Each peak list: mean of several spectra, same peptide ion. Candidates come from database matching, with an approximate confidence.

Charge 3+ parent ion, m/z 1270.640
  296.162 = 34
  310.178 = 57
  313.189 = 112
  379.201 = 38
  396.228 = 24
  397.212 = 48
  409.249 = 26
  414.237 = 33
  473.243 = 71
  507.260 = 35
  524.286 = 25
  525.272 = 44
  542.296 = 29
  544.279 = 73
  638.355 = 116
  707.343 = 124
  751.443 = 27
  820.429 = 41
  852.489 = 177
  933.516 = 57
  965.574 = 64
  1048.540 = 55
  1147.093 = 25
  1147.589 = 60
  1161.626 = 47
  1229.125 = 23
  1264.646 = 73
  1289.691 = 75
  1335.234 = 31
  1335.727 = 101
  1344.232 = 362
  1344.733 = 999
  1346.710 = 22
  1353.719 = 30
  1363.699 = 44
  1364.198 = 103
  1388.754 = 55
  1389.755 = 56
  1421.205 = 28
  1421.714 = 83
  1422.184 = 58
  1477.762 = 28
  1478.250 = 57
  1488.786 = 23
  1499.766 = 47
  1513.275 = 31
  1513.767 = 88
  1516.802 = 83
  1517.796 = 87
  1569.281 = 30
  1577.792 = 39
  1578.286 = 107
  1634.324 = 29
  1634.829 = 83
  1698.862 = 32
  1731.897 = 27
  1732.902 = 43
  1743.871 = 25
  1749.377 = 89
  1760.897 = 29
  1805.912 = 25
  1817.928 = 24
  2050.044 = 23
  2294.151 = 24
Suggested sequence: QAITQLEALDN[Deamidated]RYPFGPYSQQVQLDLIYAYYK, probability 85%; or QAITQLEALDNRYPFGPYSQQ[Deamidated]VQLDLIYAYYK, probability 10%
Positional isomers that this scan does not fully resolve.
PTMs: deamidation on N11 | Theoretical neutral mass: 3808.8988 Da | Explained intensity: 51% | Bonds covered: 22 of 31 | Source protein: Outer membrane protein assembly factor BamD (bamD, P0AC02) | Species: Escherichia coli | Stretches of unproven order: Q1-A2, N11-Y13, P14-Y18, S19-Q20, Y31-K32
Interpreted peaks for the leading candidate: y2 +YK at 310.178, y3 +Y at 473.243, y4 +A at 544.279, y5 +Y at 707.343, y6 +I at 820.429, y7 +L at 933.516, y8 +D at 1048.540, y9 +L at 1161.626, y10 +Q at 1289.691, y11 +V at 1388.754, y12 +Q at 1516.802, y14 +SQ at 1731.897, y19²⁺ at 1147.093, y22²⁺ +N[Deamidated]RY at 1364.198, y23²⁺ +D at 1421.714, y24²⁺ +L at 1478.250, y25²⁺ +A at 1513.767, y26²⁺ +E at 1578.286, y27²⁺ +L at 1634.829, y28²⁺ +Q at 1698.862, y29²⁺ +T at 1749.377, y30²⁺ +I at 1805.912, b3 +QAI at 313.189, b4 +T at 414.237, b5 +Q at 542.296, b13 at 1517.796, b20 at 2294.151, y26-H2O²⁺ at 1569.281, b3-NH3 at 296.162, b4-H2O at 396.228, b4-NH3 at 397.212, b5-H2O at 524.286, b5-NH3 at 525.272, b6-NH3 at 638.355, b13-H2O at 1499.766, b15-H2O at 1743.871, precursor-H2O³⁺ at 1264.646, y19²⁺ iso1 at 1147.589, y11 iso1 at 1389.755, y14 iso1 at 1732.902

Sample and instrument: The sample originates from Escherichia coli. How were the ions fragmented? By HCD.